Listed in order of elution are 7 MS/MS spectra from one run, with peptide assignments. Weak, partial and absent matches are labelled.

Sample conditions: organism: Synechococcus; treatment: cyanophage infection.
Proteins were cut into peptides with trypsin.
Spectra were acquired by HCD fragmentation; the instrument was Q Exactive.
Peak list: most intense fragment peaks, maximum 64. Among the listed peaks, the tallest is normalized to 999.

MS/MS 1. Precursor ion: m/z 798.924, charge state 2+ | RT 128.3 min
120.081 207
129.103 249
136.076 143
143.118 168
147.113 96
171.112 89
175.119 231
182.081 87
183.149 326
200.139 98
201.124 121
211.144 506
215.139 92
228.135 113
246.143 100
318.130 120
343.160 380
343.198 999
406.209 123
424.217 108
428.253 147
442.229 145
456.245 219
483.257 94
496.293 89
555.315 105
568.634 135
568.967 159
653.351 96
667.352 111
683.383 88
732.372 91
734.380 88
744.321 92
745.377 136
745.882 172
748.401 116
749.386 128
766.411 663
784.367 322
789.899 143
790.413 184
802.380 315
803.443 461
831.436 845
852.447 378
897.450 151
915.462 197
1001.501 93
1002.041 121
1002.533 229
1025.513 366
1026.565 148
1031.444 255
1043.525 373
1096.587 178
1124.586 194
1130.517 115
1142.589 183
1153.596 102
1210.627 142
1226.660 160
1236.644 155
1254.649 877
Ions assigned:
136.076  imm(Y)
228.135  y2-H2O
246.143  y2
343.198  y3
424.217  internal PPAGT
483.257  y5-H2O
667.352  b13-H2O(2+)
732.372  b6
748.401  y8-H2O
749.386  y8-NH3
766.411  y8
790.413  precursor-NH3(2+)
803.443  a7
831.436  b7
1096.587  b10
1153.596  b11
1226.660  a12
1236.644  b12-H2O
1254.649  b12
Hits:
* RLP(ox)EGYVPPAGTPLN | 30%
* another sequence or form | 70%

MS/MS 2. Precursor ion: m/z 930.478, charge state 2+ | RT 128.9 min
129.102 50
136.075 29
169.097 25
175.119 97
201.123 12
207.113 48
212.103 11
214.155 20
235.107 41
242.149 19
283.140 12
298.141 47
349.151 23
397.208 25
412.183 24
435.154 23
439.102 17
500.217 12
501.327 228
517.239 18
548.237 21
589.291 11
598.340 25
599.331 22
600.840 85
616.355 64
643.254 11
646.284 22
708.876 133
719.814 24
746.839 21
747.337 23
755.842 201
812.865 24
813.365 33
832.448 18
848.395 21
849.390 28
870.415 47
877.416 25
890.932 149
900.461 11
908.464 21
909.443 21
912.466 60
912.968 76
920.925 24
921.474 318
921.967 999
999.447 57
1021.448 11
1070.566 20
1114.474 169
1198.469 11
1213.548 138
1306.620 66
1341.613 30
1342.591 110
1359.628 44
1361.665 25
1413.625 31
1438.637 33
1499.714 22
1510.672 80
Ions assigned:
175.119  y1
201.123  internal LS
214.155  a2
242.149  b2
501.327  y4
599.331  y5-NH3
600.840  y10(2+)
616.355  y5
643.254  b6-NH3
708.876  y12(2+)
921.474  precursor-H2O(2+)
921.967  precursor-NH3(2+)
1070.566  y9-NH3
1341.613  b12-H2O
1342.591  b12-NH3
1359.628  b12
Hits:
* QLSDTDITEQIN(deam)GLRR | 80%
* another sequence or form | 20%

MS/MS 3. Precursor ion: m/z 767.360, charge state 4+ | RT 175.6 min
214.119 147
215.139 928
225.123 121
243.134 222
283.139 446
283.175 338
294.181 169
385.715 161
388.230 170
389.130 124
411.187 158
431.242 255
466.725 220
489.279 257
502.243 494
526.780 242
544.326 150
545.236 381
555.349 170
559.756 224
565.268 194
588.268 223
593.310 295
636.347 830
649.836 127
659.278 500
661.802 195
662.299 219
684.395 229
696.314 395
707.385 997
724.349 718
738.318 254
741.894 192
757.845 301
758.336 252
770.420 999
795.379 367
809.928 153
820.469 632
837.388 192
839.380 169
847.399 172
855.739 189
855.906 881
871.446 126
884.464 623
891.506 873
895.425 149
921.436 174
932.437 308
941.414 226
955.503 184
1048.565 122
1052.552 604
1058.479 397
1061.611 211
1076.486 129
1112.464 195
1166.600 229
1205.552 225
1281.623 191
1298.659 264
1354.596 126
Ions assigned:
215.139  a2
225.123  b2-H2O
243.134  b2
283.139  internal PGQ
283.175  internal PGK
294.181  y2
385.715  y6(2+)
389.130  internal ADSD
411.187  b4-H2O
431.242  y3
526.780  y9(2+)
544.326  y4
545.236  internal PGQFD
593.310  internal PGKYF
659.278  internal PGQFDN
724.349  internal PGKYFM
770.420  y6
847.399  y15-NH3(2+)
884.464  y7
921.436  y16(2+)
955.503  y8
1052.552  y9
1058.479  b10-H2O
1076.486  b10
1166.600  y10
1205.552  b11-H2O
1281.623  y11
1354.596  b12
Hits:
* EIADSDPGKYFMPGQFDNPANPEIHFK via the M+2 peak | 99%
Cleavages seen: 13 of 26

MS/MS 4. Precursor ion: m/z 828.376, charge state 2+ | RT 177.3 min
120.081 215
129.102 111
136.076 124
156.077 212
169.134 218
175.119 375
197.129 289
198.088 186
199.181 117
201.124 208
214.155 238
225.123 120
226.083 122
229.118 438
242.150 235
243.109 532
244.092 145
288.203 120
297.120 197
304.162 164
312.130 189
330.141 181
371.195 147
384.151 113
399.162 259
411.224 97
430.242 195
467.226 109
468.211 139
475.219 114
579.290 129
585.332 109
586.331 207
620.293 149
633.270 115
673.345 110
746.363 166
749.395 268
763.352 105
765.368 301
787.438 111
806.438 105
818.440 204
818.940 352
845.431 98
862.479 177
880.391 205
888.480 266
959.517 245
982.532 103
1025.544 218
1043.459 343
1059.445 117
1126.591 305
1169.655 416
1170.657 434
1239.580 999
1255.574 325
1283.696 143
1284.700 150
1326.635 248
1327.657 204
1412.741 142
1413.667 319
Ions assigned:
120.081  imm(F)
136.076  imm(Y)
175.119  y1
226.083  b2-NH3
243.109  b2
304.162  y2
312.130  b3-H2O
330.141  b3
371.195  internal SSPV
399.162  b4-H2O
475.219  internal PVYD
579.290  y4
620.293  y9(2+)
765.368  y5
880.391  y6
1043.459  y7
1059.445  b9-H2O
1239.580  y9
Hits:
* (cam)-ANSSPVYDWFQER | 65%
* another sequence or form | 35%

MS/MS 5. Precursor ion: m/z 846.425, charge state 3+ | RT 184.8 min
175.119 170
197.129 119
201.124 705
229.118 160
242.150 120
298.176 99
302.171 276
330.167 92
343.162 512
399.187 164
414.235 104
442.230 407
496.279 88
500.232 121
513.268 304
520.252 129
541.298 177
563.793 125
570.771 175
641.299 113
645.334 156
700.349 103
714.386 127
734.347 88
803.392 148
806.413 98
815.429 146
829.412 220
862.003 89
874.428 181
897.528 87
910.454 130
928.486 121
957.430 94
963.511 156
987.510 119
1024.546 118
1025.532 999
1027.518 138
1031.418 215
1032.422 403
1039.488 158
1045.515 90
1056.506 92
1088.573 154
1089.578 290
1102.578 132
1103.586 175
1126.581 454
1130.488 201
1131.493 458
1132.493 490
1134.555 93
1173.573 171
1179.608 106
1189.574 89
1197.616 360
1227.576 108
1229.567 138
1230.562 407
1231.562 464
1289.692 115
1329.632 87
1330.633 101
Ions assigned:
201.124  b2
298.176  internal VTP
302.171  b3
399.187  internal PVSD
513.268  y9(2+)
563.793  y10(2+)
700.349  b7
714.386  y6
829.412  y7
928.486  y8
957.430  b9
1025.532  y9
1056.506  b10
1126.581  y10
1179.608  y11-H2O
1197.616  y11
1227.576  b12
Hits:
* TVTPVSDPC(cam)VGNLATPVN(deam)SGYFIK | 99%
Cleavages seen: 12 of 23

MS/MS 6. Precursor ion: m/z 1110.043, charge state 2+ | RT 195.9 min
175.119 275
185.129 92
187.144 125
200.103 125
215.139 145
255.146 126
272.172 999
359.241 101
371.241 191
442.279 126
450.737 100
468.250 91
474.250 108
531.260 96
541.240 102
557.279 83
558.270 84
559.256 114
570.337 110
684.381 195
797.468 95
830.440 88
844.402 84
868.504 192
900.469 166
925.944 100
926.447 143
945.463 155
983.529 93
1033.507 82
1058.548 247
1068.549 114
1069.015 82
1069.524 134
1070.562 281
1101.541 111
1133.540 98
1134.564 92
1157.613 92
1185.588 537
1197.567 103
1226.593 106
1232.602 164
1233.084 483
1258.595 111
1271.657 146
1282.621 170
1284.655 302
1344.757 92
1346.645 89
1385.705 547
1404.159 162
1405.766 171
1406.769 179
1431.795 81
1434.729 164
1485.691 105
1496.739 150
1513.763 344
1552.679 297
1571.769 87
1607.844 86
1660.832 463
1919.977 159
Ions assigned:
175.119  y1
185.129  internal AL
200.103  b3
255.146  y2-NH3
272.172  y2
371.241  y3
442.279  y4
531.260  a6
541.240  b6-H2O
559.256  b6
570.337  y5
684.381  y6
797.468  y7
868.504  y8
983.529  y9
1070.562  y10
1101.541  precursor-NH3(2+)
1185.588  y11
1284.655  y12
1385.705  y13
1496.739  y14-NH3
1513.763  y14
1660.832  y15
Hits:
* AAGMN(deam)LFQTVDSDALNQAVPR | 90%
* AAGMNLFQTVDSDALNQAVPR via the M+1 peak | 10%
Deamidation and a 13C precursor both add about 1 Da.
Cleavages seen: 16 of 20

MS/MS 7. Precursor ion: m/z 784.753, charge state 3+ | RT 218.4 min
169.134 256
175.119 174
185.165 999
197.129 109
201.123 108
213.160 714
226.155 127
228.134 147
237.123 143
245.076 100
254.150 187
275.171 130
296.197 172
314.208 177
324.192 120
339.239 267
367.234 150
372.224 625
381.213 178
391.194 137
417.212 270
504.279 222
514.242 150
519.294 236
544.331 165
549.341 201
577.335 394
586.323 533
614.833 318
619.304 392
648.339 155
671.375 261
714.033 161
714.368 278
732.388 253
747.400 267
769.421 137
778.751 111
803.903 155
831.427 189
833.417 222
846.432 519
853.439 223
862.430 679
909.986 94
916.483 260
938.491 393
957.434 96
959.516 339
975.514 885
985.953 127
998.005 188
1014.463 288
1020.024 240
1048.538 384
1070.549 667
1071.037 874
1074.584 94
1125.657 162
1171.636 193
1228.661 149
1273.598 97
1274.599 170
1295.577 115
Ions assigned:
185.165  a2
201.123  y2-NH3
213.160  b2
228.134  internal VAG
275.171  y3
296.197  b3-H2O
314.208  b3
714.033  y21(3+)
714.368  y21(3+)+i
778.751  precursor-H2O(3+)
803.903  y16(2+)
853.439  y17(2+)
909.986  y18(2+)
938.491  y19(2+)
1020.024  y20(2+)
1070.549  y21(2+)
1125.657  y11
Hits:
* LVTYGIVAGDVTPIEEIGVIGAK with a calcium ion in place of two protons (+37.947 Da) (unlocalised) | 40%
* another sequence or form | 60%